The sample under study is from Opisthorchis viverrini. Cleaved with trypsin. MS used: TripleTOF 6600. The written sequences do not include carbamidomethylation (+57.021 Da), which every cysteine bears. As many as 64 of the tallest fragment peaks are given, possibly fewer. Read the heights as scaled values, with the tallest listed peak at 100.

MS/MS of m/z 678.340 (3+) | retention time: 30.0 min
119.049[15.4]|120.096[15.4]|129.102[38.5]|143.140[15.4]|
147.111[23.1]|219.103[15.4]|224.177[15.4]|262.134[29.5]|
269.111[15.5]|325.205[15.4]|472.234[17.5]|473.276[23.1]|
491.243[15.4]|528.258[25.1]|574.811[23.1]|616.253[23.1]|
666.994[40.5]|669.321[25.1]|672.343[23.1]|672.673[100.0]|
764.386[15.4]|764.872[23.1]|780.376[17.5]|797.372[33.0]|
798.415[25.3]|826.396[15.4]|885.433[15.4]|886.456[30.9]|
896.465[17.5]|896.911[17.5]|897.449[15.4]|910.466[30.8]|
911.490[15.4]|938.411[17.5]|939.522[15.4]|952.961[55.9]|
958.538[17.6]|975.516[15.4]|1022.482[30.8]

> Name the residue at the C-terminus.
K = lysine.

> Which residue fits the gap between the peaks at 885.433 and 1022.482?
The residue matching the gap of 137.049 is histidine (H), residue mass 137.059.

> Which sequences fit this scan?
{"KLDDYLHHTLQYMIDK": "very high"}

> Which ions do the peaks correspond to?
m/z 147.11: y1
m/z 262.13: y2
m/z 669.32: y5
m/z 797.37: y6
m/z 910.47: y7
m/z 574.81: y9²⁺
m/z 952.96: y15²⁺
m/z 472.23: b4
m/z 885.43: b7
m/z 1022.48: b8
m/z 764.39: b12²⁺
m/z 886.46: b14²⁺
m/z 129.10: y1-H2O
m/z 780.38: y6-NH3
m/z 224.18: b2-H2O
m/z 672.34: p-H2O³⁺
m/z 672.67: p-NH3³⁺

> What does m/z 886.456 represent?
The ion observed at m/z 886.456 is b14²⁺. It represents the first 14 residues (KLDDYLHHTLQYMI), charge 2+.

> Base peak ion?
m/z 672.673 is identified as p-NH3³⁺, representing the whole peptide after loss of ammonia.